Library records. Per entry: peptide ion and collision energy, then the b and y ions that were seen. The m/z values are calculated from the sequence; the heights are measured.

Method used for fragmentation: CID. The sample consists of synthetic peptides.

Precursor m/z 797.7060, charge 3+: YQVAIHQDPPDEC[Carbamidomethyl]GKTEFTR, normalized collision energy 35
292.129 / 0.030 [b2]
391.198 / 0.020 [b3]
423.235 / 0.010 [y3]
462.235 / 0.010 [b4]
499.740 / 0.020 [y8++]
564.261 / 0.030 [y9++]
653.325 / 0.030 [y5]
670.301 / 0.030 [y11++]
712.378 / 0.030 [b6]
718.827 / 1.000 [y12++]
776.341 / 0.020 [y13++]
781.420 / 0.010 [y6]
838.442 / 0.010 [y7]
840.436 / 0.030 [b7]
908.900 / 0.110 [y15++]
955.463 / 0.400 [b8]
965.442 / 0.040 [y16++]
998.472 / 0.010 [y8]
1000.960 / 0.060 [y17++]
1050.494 / 0.080 [y18++]
1127.515 / 0.010 [y9]
1264.596 / 0.020 [b11]
1436.647 / 0.040 [y12]

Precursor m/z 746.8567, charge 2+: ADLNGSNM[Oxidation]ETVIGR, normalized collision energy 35
232.140 / 0.478 [y2]
300.155 / 0.043 [b3]
345.224 / 0.739 [y3]
411.213 / 0.043 [y7++]
414.198 / 0.174 [b4]
444.293 / 0.391 [y4]
471.220 / 0.087 [b5]
540.261 / 0.087 [y10++]
545.341 / 0.348 [y5]
558.252 / 0.130 [b6]
597.283 / 0.739 [y11++]
653.825 / 0.739 [y12++]
672.295 / 0.087 [b7]
674.383 / 0.348 [y6]
711.338 / 1.000 [y13++]
819.330 / 0.087 [b8]
821.419 / 0.217 [y7]
935.461 / 0.522 [y8]
948.373 / 0.130 [b9]
1022.494 / 0.304 [y9]
1049.420 / 0.174 [b10]
1079.515 / 0.913 [y10]
1148.489 / 0.478 [b11]
1193.558 / 0.174 [y11]
1261.573 / 0.783 [b12]
1318.594 / 0.087 [b13]

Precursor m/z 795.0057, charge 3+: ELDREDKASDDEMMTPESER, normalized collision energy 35
243.134 / 0.010 [b2]
257.635 / 0.020 [b4++]
260.622 / 0.010 [y4++]
309.148 / 0.030 [y5++]
358.161 / 0.010 [b3]
359.672 / 0.030 [y6++]
379.669 / 0.010 [b6++]
391.194 / 0.140 [y3]
425.192 / 0.020 [y7++]
443.717 / 0.020 [b7++]
479.235 / 0.080 [b8++]
490.712 / 0.130 [y8++]
514.262 / 0.060 [b4]
520.236 / 0.050 [y4]
522.751 / 0.060 [b9++]
555.234 / 0.030 [y9++]
580.265 / 0.270 [b10++]
612.747 / 0.020 [y10++]
617.289 / 1.000 [y5]
637.778 / 0.390 [b11++]
643.305 / 0.130 [b5]
670.261 / 0.070 [y11++]
702.300 / 0.220 [b12++]
713.777 / 0.090 [y12++]
718.337 / 0.830 [y6]
749.295 / 0.120 [y13++]
758.332 / 0.420 [b6]
767.820 / 0.240 [b13++]
813.343 / 0.120 [y14++]
833.340 / 0.170 [b14++]
849.377 / 0.840 [y7]
870.856 / 0.060 [y15++]
883.864 / 0.140 [b15++]
886.427 / 0.160 [b7]
932.390 / 0.030 [b16++]
935.378 / 0.020 [y16++]
957.464 / 0.090 [b8]
980.418 / 0.440 [y8]
996.912 / 0.060 [b17++]
1013.428 / 0.040 [y17++]
1040.428 / 0.030 [b18++]
1044.496 / 0.030 [b9]
1070.942 / 0.040 [y18++]
1104.949 / 0.050 [b19++]
1109.460 / 0.320 [y9]
1127.484 / 0.020 [y19++]
1159.523 / 0.050 [b10]
1224.487 / 0.210 [y10]
1274.550 / 0.030 [b11]
1339.514 / 0.040 [y11]
1403.592 / 0.020 [b12]
1426.546 / 0.060 [y12]
1497.583 / 0.010 [y13]

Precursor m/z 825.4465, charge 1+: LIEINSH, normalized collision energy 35
243.109 / 0.071 [y2]
356.218 / 0.428 [b3]
357.152 / 0.024 [y3]
469.302 / 0.048 [b4]
470.236 / 1.000 [y4]
583.345 / 0.857 [b5]
670.377 / 0.476 [b6]

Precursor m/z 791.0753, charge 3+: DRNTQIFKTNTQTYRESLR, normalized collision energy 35
375.235 / 0.273 [y3]
504.278 / 0.091 [y4]
615.284 / 0.182 [b5]
684.847 / 0.273 [y11++]
728.369 / 0.273 [b6]
748.894 / 0.182 [y12++]
822.429 / 0.546 [y13++]
875.437 / 0.364 [b7]
878.971 / 0.273 [y14++]
934.474 / 0.273 [b15++]
943.000 / 0.182 [y15++]
993.524 / 0.454 [y16++]
998.995 / 0.637 [b16++]
1003.532 / 0.182 [b8]
1042.511 / 0.273 [b17++]
1050.545 / 1.000 [y17++]
1099.053 / 0.728 [b18++]

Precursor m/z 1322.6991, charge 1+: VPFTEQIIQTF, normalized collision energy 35
445.245 / 0.010 [b4]
508.277 / 0.010 [y4]
574.287 / 0.080 [b5]
621.361 / 0.010 [y5]
702.346 / 0.290 [b6]
749.419 / 0.040 [y6]
815.430 / 0.910 [b7]
878.462 / 0.010 [y7]
928.514 / 1.000 [b8]
979.509 / 0.010 [y8]
1056.572 / 0.990 [b9]
1126.578 / 0.010 [y9]
1157.620 / 0.360 [b10]
1223.631 / 0.040 [y10]

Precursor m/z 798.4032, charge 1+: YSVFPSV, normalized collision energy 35
251.103 / 0.020 [b2]
302.171 / 1.000 [y3]
350.171 / 0.140 [b3]
449.239 / 0.440 [y4]
497.239 / 0.380 [b4]
548.308 / 0.070 [y5]
594.292 / 0.140 [b5]
635.340 / 0.040 [y6]
681.324 / 0.090 [b6]

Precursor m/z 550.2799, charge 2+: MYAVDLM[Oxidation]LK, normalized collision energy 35
260.197 / 0.010 [y2]
295.111 / 0.290 [b2]
366.148 / 0.250 [b3]
403.228 / 0.010 [y7++]
407.232 / 0.040 [y3]
465.217 / 0.110 [b4]
484.760 / 0.050 [y8++]
520.316 / 0.070 [y4]
580.244 / 0.040 [b5]
635.343 / 0.320 [y5]
693.328 / 0.020 [b6]
734.412 / 0.310 [y6]
805.449 / 1.000 [y7]
840.363 / 0.020 [b7]
953.447 / 0.020 [b8]
968.512 / 0.130 [y8]

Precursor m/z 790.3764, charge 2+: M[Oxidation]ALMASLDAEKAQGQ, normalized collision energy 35
332.156 / 0.320 [y3]
403.194 / 0.110 [y4]
463.204 / 0.170 [b4]
531.289 / 0.380 [y5]
534.241 / 0.200 [b5]
559.278 / 0.010 [y11++]
589.283 / 0.030 [b11++]
621.273 / 0.090 [b6]
624.802 / 0.250 [b12++]
660.331 / 0.240 [y6]
681.340 / 0.160 [y13++]
688.831 / 1.000 [b13++]
716.859 / 0.380 [y14++]
717.342 / 0.600 [b14++]
731.368 / 0.280 [y7]
734.358 / 0.210 [b7]
846.395 / 0.670 [y8]
849.384 / 0.270 [b8]
920.422 / 0.110 [b9]
959.479 / 0.260 [y9]
1046.511 / 0.590 [y10]
1049.464 / 0.350 [b10]
1117.548 / 0.440 [y11]
1177.559 / 0.220 [b11]
1248.589 / 0.690 [y12]
1361.673 / 0.100 [y13]
1376.655 / 0.550 [b13]
1432.710 / 0.070 [y14]
1433.676 / 0.190 [b14]

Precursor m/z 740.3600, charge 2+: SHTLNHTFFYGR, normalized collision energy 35
225.098 / 0.428 [b2]
326.146 / 0.286 [b3]
395.204 / 0.214 [y3]
542.272 / 0.357 [y4]
543.262 / 0.071 [b9++]
553.273 / 0.286 [b5]
628.315 / 1.000 [y10++]
689.341 / 0.428 [y5]
690.332 / 0.428 [b6]
696.844 / 0.286 [y11++]
790.388 / 0.714 [y6]
791.379 / 0.428 [b7]
927.447 / 0.786 [y7]
938.448 / 0.143 [b8]
1041.490 / 1.000 [y8]
1085.516 / 0.143 [b9]
1154.574 / 0.857 [y9]
1248.580 / 0.143 [b10]
1255.622 / 0.786 [y10]

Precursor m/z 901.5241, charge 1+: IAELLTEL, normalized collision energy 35
261.145 / 0.011 [y2]
314.171 / 0.115 [b3]
362.192 / 0.011 [y3]
427.255 / 0.207 [b4]
475.276 / 0.057 [y4]
540.339 / 0.368 [b5]
588.360 / 0.057 [y5]
641.387 / 0.253 [b6]
717.403 / 0.046 [y6]
770.429 / 1.000 [b7]
788.440 / 0.046 [y7]

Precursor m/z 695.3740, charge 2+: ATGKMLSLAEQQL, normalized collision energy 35
260.160 / 0.110 [y2]
388.219 / 0.190 [y3]
401.728 / 0.010 [b8++]
437.247 / 0.010 [b9++]
501.768 / 0.050 [b10++]
517.262 / 0.190 [y4]
565.797 / 0.260 [b11++]
580.821 / 0.030 [y10++]
588.299 / 0.560 [y5]
602.333 / 0.190 [b6]
609.332 / 0.020 [y11++]
629.827 / 0.980 [b12++]
659.855 / 0.080 [y12++]
689.365 / 0.030 [b7]
701.383 / 0.020 [y6]
802.449 / 1.000 [b8]
873.486 / 0.740 [b9]
1002.529 / 0.630 [b10]
1130.587 / 0.320 [b11]
1160.634 / 0.010 [y10]

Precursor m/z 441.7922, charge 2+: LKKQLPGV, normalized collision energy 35
175.108 / 0.030 [y2]
242.186 / 0.230 [b2]
272.160 / 0.910 [y3]
354.742 / 0.130 [b6++]
370.281 / 0.130 [b3]
383.253 / 0.380 [b7++]
385.245 / 0.810 [y4]
498.340 / 0.150 [b4]
513.303 / 0.040 [y5]
611.424 / 0.630 [b5]
641.398 / 1.000 [y6]
708.477 / 0.040 [b6]
765.498 / 0.140 [b7]
769.493 / 0.060 [y7]

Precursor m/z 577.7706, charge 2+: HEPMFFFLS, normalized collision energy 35
219.134 / 0.030 [y2]
267.109 / 0.020 [b2]
366.202 / 0.040 [y3]
468.707 / 0.240 [b7++]
495.202 / 0.070 [b4]
513.271 / 0.040 [y4]
525.249 / 1.000 [b8++]
642.270 / 0.030 [b5]
660.339 / 0.090 [y5]
789.339 / 0.090 [b6]
936.407 / 0.160 [b7]
1049.491 / 0.020 [b8]